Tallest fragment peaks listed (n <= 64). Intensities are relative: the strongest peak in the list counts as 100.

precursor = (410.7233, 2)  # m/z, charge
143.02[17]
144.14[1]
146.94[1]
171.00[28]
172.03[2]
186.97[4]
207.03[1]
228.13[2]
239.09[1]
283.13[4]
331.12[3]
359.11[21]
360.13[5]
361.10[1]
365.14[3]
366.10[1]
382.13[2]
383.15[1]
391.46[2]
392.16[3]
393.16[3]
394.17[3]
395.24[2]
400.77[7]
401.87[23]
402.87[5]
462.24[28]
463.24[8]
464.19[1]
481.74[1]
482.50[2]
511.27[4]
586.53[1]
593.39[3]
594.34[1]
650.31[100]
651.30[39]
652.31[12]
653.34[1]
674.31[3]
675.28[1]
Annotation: 365.14 -> y3 +FAK | 462.24 -> y4 +P | 593.39 -> y5 +M | 650.31 -> y6 +G | 382.13 -> y7²⁺ +L | 171.00 -> b2 +GL | 359.11 -> b4 +GM | 674.31 -> b7 +PFA | 143.02 -> a2 | 331.12 -> a4 | 401.87 -> p-H2O²⁺ | 360.13 -> b4 isotope | 463.24 -> y4 isotope | 594.34 -> y5 isotope | 651.30 -> y6 isotope | 675.28 -> b7 isotope
Candidates:
#1 GLGMPFAK (very strong)
Elemental formula: C38H61N9O9S | Mass error: +0.9 ppm | Matched intensity: 80% | Cleavages seen: 6 of 7 | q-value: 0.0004 | Residues the ladder does not order: F6-A7

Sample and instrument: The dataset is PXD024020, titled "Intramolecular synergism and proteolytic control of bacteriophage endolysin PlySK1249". The study's record names Streptococcus agalactiae FSL S3-026 and Streptococcus dysgalactiae subsp. equisimilis SK1249. The protease here was trypsin. Fragment m/z values are accurate only to about 0.5.